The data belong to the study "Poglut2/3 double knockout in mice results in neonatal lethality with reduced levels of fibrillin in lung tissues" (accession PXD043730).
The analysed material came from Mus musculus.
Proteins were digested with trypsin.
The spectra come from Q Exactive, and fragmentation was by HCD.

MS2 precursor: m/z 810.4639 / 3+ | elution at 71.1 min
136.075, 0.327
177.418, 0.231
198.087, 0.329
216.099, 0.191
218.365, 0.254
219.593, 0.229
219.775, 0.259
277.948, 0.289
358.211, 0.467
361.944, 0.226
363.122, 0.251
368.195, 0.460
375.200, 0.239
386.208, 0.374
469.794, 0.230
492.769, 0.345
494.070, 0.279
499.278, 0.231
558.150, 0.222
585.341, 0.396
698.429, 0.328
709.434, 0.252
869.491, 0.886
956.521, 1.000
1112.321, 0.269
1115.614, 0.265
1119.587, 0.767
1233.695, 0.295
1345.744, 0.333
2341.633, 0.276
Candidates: unknown
Observed mass: 2428.370 Da